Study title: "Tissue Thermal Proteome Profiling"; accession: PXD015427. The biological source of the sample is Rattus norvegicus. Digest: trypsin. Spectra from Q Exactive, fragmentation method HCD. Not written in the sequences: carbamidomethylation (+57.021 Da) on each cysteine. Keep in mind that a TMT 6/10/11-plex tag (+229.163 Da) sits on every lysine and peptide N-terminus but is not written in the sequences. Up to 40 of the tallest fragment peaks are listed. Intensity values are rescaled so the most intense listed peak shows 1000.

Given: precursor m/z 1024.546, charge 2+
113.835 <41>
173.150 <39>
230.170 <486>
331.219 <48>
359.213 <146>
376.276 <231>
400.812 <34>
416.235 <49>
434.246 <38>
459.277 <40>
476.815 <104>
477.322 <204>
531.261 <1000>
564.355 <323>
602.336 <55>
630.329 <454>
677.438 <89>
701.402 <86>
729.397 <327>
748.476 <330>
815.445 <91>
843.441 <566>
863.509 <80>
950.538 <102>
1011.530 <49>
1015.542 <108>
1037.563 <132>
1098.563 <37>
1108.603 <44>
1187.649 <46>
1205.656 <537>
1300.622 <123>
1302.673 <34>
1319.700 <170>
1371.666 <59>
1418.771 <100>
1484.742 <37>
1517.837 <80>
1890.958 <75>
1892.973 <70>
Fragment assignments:
| m/z | ion |
|---|---|
| 376.28 | y1+ +K |
| 477.32 | y2+ +T |
| 564.36 | y3+ +S |
| 677.44 | y4+ +L |
| 748.48 | y5+ +A |
| 863.51 | y6+ +D |
| 950.54 | y7+ +S |
| 1037.56 | y8+ +S |
| 1108.60 | y9+ +A |
| 1205.66 | y10+ +P |
| 1319.70 | y11+ +N |
| 1418.77 | y12+ +V |
| 1517.84 | y13+ +V |
| 359.21 | b1+ +E |
| 416.24 | b2+ +G |
| 531.26 | b3+ +D |
| 630.33 | b4+ +V |
| 729.40 | b5+ +V |
| 843.44 | b6+ +N |
| 1011.53 | b8+ +PA |
| 1098.56 | b9+ +S |
| 1300.62 | b11+ +SD |
| 1371.67 | b12+ +A |
| 1484.74 | b13+ +L |
| 1187.65 | y10-H2O+ |
| 1302.67 | y11-NH3+ |
| 331.22 | a1+ |
| 602.34 | a4+ |
| 701.40 | a5+ |
| 815.45 | a6+ |
| 1015.54 | parent-H2O++ |
| 230.17 | whole tag |
Ranked matches:
- EGDVVNPASSDALSTK [99%]
Modifications: only the fixed ones | Formula: C81[13C]8H148N20[15N]2O32 | Intensity explained: 93% | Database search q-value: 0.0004 | Organism: Rattus norvegicus | Observed mass: 2047.077 Da | Order not shown by the fragments: none